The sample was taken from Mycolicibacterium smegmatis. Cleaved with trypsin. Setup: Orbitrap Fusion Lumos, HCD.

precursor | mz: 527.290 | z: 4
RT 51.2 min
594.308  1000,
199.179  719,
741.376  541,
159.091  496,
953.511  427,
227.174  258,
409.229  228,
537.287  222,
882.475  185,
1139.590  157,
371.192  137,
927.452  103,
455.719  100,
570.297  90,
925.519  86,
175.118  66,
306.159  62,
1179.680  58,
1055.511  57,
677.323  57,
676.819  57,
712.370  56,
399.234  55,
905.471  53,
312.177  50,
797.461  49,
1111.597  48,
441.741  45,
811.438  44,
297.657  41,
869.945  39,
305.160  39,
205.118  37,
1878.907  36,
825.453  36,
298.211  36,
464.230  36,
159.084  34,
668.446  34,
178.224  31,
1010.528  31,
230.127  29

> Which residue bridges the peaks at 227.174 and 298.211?
Difference 71.037, in line with alanine (A) (residue mass 71.037).

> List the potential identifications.
LIAAGLRDQIGAWFGGAPHR
Reliability: 0.99
Other candidates: none in contention

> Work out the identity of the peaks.
159.091 imm W, 175.118 y1, 199.179 a2, 205.118 y3 2+, 227.174 b2, 297.657 y6 2+, 298.211 b3, 312.177 y2, 371.192 y7 2+, 409.229 y3, 455.719 y8-NH3 2+, 464.230 y8 2+, 537.287 y5, 594.308 y6, 741.376 y7, 927.452 y8, 1055.511 y10, 1179.680 b12